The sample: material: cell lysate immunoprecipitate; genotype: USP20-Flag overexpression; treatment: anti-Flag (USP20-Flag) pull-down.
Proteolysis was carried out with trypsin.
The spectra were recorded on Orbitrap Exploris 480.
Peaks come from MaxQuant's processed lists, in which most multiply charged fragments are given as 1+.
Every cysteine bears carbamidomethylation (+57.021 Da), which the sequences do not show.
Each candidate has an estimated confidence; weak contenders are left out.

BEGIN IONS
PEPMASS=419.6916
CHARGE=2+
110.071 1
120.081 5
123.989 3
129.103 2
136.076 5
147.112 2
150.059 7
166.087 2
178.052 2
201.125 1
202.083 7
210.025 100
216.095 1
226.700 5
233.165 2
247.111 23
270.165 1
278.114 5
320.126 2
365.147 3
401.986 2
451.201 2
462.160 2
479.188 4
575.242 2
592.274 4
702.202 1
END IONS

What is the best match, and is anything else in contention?
SNYNLPM
Chance of being right: 99%

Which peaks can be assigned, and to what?
247.111	y2
202.083	b2
150.059	y1
136.076	immonium Y
592.274	b5
479.188	b4
365.147	b3
462.160	b4-NH3
575.242	b5-NH3

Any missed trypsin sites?
Zero.

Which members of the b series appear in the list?
b2, b3, b4 and b5.

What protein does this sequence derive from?
Large ribosomal subunit protein uL4 (RPL4, P36578), residues 275 to 281.

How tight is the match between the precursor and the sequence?
The m/z calculates to 419.6918, so the error is -0.5 ppm.